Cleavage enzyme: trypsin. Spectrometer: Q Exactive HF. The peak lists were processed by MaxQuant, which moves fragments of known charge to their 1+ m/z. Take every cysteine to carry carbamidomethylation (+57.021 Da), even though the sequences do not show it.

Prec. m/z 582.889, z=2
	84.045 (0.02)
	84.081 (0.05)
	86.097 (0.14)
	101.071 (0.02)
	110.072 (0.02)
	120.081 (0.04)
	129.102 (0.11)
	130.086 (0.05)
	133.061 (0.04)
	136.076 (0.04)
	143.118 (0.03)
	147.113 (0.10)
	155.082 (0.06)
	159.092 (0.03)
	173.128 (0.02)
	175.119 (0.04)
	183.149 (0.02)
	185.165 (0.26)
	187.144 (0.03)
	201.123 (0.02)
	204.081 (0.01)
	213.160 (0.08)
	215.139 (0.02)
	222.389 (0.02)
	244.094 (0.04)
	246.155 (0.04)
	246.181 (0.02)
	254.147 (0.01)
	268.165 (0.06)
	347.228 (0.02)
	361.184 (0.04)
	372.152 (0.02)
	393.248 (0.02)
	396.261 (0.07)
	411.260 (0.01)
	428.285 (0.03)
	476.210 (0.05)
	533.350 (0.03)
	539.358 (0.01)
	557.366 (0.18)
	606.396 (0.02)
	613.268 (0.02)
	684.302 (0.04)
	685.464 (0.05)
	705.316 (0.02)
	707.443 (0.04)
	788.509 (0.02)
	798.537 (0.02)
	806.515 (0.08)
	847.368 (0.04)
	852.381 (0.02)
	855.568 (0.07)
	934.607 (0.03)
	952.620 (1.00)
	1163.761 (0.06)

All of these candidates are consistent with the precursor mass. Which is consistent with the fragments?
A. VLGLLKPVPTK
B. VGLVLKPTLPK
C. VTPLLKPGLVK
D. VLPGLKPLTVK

Answer: D

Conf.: 0.99
Ions assigned: y9 at 952.620, a2 at 185.165, y5 at 557.366, immonium L/I at 86.097, y1-H2O at 129.102, y1 at 147.113, b2 at 213.160, y8 at 855.568, internal PGLK at 396.261, internal LPG at 268.165, internal PG at 155.082, y1-NH3 at 130.086, y6 at 685.464, immonium K-NH3 at 84.081, y9-H2O at 934.607, y10++ at 533.350, y8++ at 428.285, internal LT-CO at 187.144, y2 at 246.181, y3 at 347.228, internal TV at 201.123, y7 at 798.537, internal LT at 215.139, internal TV-CO at 173.128, internal PGLKPL at 606.396, internal PLTV at 411.260, y5-H2O at 539.358